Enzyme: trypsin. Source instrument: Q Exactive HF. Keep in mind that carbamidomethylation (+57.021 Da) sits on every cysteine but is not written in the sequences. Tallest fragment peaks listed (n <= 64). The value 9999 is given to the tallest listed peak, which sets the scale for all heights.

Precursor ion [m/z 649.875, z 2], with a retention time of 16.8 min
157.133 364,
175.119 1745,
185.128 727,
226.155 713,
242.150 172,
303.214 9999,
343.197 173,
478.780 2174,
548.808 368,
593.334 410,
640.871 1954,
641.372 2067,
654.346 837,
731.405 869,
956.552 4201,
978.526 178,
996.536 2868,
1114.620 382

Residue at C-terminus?
Arginine, written R.

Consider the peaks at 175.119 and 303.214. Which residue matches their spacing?
The observed gap, 128.095, agrees with the residue mass of lysine (K), 128.095.

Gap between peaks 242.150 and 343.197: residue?
Peak-to-peak difference 101.047; matches threonine (T), residue mass 101.048.

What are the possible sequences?
IAGTPKAEIDKR [99%]

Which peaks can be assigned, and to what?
{"y1": 175.12, "y2": 303.21, "y6": 731.41, "y8": 956.55, "y8^2+": 478.78, "y10": 1114.62, "y11^2+": 593.33, "b2": 185.13, "b3": 242.15, "b4": 343.20, "b10": 996.54, "y10-H2O^2+": 548.81, "b10-H2O": 978.53, "a2": 157.13, "prec-H2O^2+": 640.87, "PK internal": 226.16, "PKAEID internal": 654.35, "prec-H2O^2+ isotope": 641.37}

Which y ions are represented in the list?
y1, y2, y6, y8, y10 and y11.

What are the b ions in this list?
b2, b3, b4 and b10.

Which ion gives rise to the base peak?
m/z 303.214 is y2: the last 2 residues (KR), charge 1+.

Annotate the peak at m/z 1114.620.
That's y10 at m/z 1114.620, in other words the last 10 residues (GTPKAEIDKR), charge 1+.